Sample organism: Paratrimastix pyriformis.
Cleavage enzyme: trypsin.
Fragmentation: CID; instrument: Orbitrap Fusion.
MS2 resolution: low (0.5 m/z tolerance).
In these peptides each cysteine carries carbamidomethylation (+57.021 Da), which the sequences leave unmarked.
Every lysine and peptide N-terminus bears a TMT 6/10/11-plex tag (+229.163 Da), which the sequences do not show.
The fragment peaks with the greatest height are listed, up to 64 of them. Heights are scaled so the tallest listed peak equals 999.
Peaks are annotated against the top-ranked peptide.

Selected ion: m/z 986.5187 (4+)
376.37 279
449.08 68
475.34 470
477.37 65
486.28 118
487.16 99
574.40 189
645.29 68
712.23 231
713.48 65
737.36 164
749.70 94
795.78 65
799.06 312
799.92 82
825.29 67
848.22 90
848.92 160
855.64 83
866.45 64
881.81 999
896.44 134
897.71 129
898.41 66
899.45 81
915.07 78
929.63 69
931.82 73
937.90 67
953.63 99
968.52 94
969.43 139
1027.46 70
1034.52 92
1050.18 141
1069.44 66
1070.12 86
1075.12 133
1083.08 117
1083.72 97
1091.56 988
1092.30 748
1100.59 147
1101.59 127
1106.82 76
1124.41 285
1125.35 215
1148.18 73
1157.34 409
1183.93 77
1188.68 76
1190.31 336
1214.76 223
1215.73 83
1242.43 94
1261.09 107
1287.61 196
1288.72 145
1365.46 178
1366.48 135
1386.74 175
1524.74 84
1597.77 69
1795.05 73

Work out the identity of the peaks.
376.37: y1 | 475.34: y2 | 477.37: b8²⁺ | 486.28: b3 | 574.40: y3 | 712.23: b5 | 737.36: y4 | 799.06: b14²⁺ | 825.29: b6 | 866.45: y5 | 881.81: y13²⁺ | 896.44: b7 | 898.41: b16²⁺ | 953.63: b8 | 1034.52: y7 | 1075.12: y16²⁺ | 1091.56: b19²⁺ | 1100.59: b9 | 1101.59: b9 isotope | 1124.41: y17²⁺ | 1214.76: b10 or y19-H2O²⁺ | 1261.09: b22²⁺ | 1365.46: y22²⁺ | 1524.74: y25²⁺ | 1795.05: b16

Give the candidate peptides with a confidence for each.
AANPEIAGFNPDAVVVCQVPQLQM(ox)NPAEYVVK
Conf.: near certain, 99%
Next best: nothing close

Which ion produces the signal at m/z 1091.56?
m/z 1091.56: b19²⁺, the first 19 residues (AANPEIAGFNPDAVVVCQV), charge 2+.

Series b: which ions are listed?
b3, b5, b6, b7, b8, b9, b14, b16, b19 and b22.

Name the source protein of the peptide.
Histidine kinase (PAPYR_703, A0ABQ8UZ95), residues 127 to 158.